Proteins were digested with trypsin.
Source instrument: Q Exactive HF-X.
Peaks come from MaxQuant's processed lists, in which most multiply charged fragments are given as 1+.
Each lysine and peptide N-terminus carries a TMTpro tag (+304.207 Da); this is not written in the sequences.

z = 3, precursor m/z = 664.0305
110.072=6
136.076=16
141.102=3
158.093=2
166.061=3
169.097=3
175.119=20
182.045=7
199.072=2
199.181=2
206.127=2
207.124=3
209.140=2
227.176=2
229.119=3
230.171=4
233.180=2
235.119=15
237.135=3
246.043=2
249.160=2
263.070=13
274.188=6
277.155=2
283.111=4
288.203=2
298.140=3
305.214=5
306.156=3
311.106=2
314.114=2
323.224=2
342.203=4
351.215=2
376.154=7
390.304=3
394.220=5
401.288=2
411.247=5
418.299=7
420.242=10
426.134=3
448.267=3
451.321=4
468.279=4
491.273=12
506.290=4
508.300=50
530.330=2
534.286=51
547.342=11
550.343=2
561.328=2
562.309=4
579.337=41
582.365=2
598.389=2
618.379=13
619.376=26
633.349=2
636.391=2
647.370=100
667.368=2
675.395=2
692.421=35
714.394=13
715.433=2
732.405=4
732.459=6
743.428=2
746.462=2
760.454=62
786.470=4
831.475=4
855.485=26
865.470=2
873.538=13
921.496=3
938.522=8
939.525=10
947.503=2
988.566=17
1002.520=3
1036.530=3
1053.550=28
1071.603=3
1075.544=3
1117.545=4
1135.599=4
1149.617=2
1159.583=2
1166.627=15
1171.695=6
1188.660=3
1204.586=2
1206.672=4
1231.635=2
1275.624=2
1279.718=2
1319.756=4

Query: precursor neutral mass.
Evaluating 3 × (m/z − 1.00728) gives 1989.070 Da.

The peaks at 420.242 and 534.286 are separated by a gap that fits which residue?
Subtraction gives 114.044, which matches the residue mass of asparagine (N) (114.043).

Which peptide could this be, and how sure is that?
DNLLLDM[Oxidation]YLAPHVR
Conf.: 99%

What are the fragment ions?
y(1) (175.119), y(2) (274.188), y(3) (411.247), y(3)²⁺ (206.127), y(4) (508.300), y(5) (579.337), y(6) (692.421), y(7) (855.485), y(8) (1002.520), y(9) (1117.545), b(1) (420.242), b(2) (534.286), b(3) (647.370), b(4) (760.454), b(5) (873.538), b(6) (988.566), b(7) (1135.599), y(1)-NH3 (158.093), y(3)-NH3 (394.220), y(4)-NH3 (491.273), y(5)-NH3 (562.309), y(6)-NH3 (675.395), y(8)-CH4SO (938.522), y(9)-CH4SO (1053.550), y(10)-CH4SO (1166.627), y(11)-CH4SO (1279.718), b(4)-NH3 (743.428), b(7)-CH4SO (1071.603), a(2) (506.290), a(3) (619.376), a(4) (732.459), internal AP-CO (141.102), internal AP (169.097), internal LL-CO (199.181), internal PH-CO (207.124), internal HV-CO (209.140), internal LL (227.176), internal LD (229.119), internal PH (235.119), internal HV (237.135), internal YL-CO (249.160), internal DM[Oxidation] (263.070), internal YL (277.155), internal M[Oxidation]Y-CO (283.111), internal APH (306.156), internal M[Oxidation]Y (311.106), internal LLD (342.203), internal LDM[Oxidation] (376.154), internal DM[Oxidation]Y (426.134), immonium H (110.072), immonium Y (136.076), cleaved tag (305.214)

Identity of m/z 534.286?
The ion b(2) accounts for m/z 534.286: the first 2 residues (DN), charge 1+.

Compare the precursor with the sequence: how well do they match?
The calculated m/z comes out at 664.0299, for an error of +0.9 ppm.